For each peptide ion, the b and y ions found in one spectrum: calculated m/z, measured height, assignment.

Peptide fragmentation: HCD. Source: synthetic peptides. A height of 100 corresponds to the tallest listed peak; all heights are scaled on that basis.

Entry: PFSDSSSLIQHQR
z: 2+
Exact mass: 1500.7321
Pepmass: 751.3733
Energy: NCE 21
# mass/charge  Rel. Int.  label
175.119  15  y1
245.128  26  b2
303.178  28  y2
440.236  67  y3
447.187  85  b4
534.219  20  b5
568.295  80  y4
629.313  100  y11++
681.379  48  y5
702.847  57  y12++
794.463  25  y6
821.368  17  b8
881.495  16  y7
934.452  44  b9
968.527  22  y8
1055.559  62  y9
1062.510  19  b10
1170.586  18  y10
1199.569  16  b11
1257.618  59  y11

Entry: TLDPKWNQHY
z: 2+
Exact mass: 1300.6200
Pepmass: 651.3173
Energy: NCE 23
# mass/charge  Rel. Int.  label
182.081  2  y1
215.139  22  b2
319.140  9  y2
330.166  23  b3
438.212  2  y6++
447.199  1  y3
486.738  100  y7++
544.251  28  y8++
555.314  1  b5
560.780  32  b9++
600.793  4  y9++
741.393  2  b6
747.321  8  y5
855.436  2  b7
875.416  2  y6
972.469  31  y7
983.495  10  b8
1087.496  15  y8

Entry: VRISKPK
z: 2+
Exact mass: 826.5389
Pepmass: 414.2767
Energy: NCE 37
# mass/charge  Rel. Int.  label
147.113  35  y1
244.166  50  y2
256.177  20  b2
341.224  14  b6++
369.261  4  b3
456.293  10  b4
459.293  3  y4
572.377  2  y5
584.388  100  b5

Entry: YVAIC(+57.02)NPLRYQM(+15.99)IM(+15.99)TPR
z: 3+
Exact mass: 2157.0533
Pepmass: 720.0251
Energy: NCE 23
# mass/charge  Rel. Int.  label
175.119  2  y1
263.139  34  b2
272.172  1  y2
334.176  22  b3
447.260  4  b4
454.720  1  y7++
544.289  2  b9++
607.291  2  b5
614.302  2  y9++
689.850  1  b11++
719.371  19  y11++
763.368  2  b12++
776.392  18  y12++
780.374  3  y6
856.407  46  y13++
912.950  28  y14++
931.471  1  b8
948.468  100  y15++
998.002  5  y16++

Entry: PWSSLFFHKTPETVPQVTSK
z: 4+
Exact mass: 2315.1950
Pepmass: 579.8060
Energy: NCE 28
# mass/charge  Rel. Int.  label
147.113  2  y1
234.145  2  y2
284.139  10  b2
330.190  80  y6++
335.193  4  y3
371.171  3  b3
379.724  3  y7++
434.261  7  y4
458.203  1  b4
486.579  4  b12+++
501.745  1  b8++
520.261  13  b13+++
543.295  2  y10++
553.284  21  b14+++
562.320  6  y5
565.793  1  b9++
571.287  4  b5
585.635  1  b15+++
616.317  3  b10++
628.321  1  b16+++
659.372  100  y6
664.843  1  b11++
678.362  3  y18+++
718.356  3  b6
726.396  2  y13++
729.364  7  b12++
740.388  3  y19+++
779.888  14  b13++
799.930  1  y14++
829.422  10  b14++
859.488  3  y8
865.424  1  b7
1002.483  1  b8
1231.626  1  b10

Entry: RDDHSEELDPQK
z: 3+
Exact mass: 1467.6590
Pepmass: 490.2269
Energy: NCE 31
# mass/charge  Rel. Int.  label
147.113  25  y1
244.129  4  y4++
262.614  18  b4++
272.135  6  b2
275.171  6  y2
306.130  12  b5++
370.652  16  b6++
372.224  64  y3
387.162  9  b3
435.173  41  b7++
491.715  10  b8++
524.221  15  b4
549.228  100  b9++
729.378  13  y6
858.420  5  y7
869.338  5  b7
945.452  5  y8
1097.449  8  b9

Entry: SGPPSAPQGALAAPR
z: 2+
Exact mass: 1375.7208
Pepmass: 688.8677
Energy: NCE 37
# mass/charge  Rel. Int.  label
145.061  1  b2
175.119  3  y1
242.114  7  b3
272.172  9  y2
339.166  3  b4
343.209  4  y3
414.246  5  y4
426.198  1  b5
440.754  10  y9++
476.272  1  y10++
497.235  4  b6
527.330  4  y5
568.315  7  y12++
598.367  2  y6
616.841  31  y13++
655.389  12  y7
783.447  5  y8
880.500  100  y9
951.537  15  y10
1038.569  20  y11
1135.622  49  y12
1232.675  1  y13

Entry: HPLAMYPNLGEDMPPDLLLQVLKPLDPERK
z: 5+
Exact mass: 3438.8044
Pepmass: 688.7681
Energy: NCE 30
# mass/charge  Rel. Int.  label
147.113  5  y1
235.119  6  b2
265.158  7  y4++
303.214  1  y2
348.203  2  b3
405.702  5  b7++
419.240  4  b4
427.740  6  y7++
462.723  8  b8++
479.293  1  y12+++
491.788  3  y8++
519.266  8  b9++
529.309  25  y4
547.776  3  b10++
550.281  15  b5
597.864  6  y10++
625.375  7  y16+++
657.726  100  y17+++
661.893  13  y11++
669.811  3  b12++
701.406  4  y18+++
713.344  44  b6
718.435  12  y12++
774.977  6  y13++
831.519  2  y14++
854.473  17  y7
889.033  3  y15++
924.440  26  b8
937.559  21  y16++
982.568  11  y8
986.086  32  y17++
1037.524  3  b9
1095.652  9  y9
1109.119  2  y19++
1338.615  2  b12
1469.655  2  b13

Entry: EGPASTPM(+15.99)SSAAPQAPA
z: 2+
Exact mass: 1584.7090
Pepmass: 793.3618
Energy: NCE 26
# mass/charge  Rel. Int.  label
187.108  100  y2
258.145  19  y3
355.161  1  b4
442.193  3  b5
483.256  34  y5
543.241  4  b6
554.293  5  y6
625.330  1  y7
787.329  2  b8
961.393  2  b10
1032.430  6  b11
1043.483  7  y11
1103.467  40  b12
1144.530  1  y12
1231.562  1  y13
1328.579  9  b14
1399.616  39  b15

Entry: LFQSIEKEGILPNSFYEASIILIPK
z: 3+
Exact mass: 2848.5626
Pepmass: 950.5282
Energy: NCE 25
# mass/charge  Rel. Int.  label
244.166  42  y2
357.250  7  y3
389.218  5  b3
573.314  5  b10++
796.440  100  y14++
852.982  20  y15++
854.571  21  y8
983.614  17  y9
1131.125  9  y20++
1145.620  35  b10
1146.677  35  y10
1190.625  7  b21++
1258.704  72  b11
1295.212  8  y23++
1591.873  19  y14

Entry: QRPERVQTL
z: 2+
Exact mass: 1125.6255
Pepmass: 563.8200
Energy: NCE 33
# mass/charge  Rel. Int.  label
132.102  6  y1
233.150  17  y2
285.167  28  b2
334.185  10  b5++
361.208  5  y3
383.720  4  b6++
421.740  3  y7++
447.749  10  b7++
498.273  19  b8++
499.791  5  y8++
511.262  6  b4
616.378  8  y5
842.473  100  y7

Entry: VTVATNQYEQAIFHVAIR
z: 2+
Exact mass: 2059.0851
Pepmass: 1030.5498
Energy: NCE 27
# mass/charge  Rel. Int.  label
175.119  50  y1
359.240  71  y3
458.309  43  y4
595.367  50  y5
714.378  19  b7
742.436  100  y6
794.915  14  y13++
845.439  43  y14++
855.520  24  y7
880.958  57  y15++
926.557  46  y8
930.492  59  y16++
981.016  15  y17++
1054.616  38  y9
1183.658  63  y10
1346.722  93  y11
1474.780  24  y12
1588.823  53  y13
1689.871  18  y14
1701.859  20  b15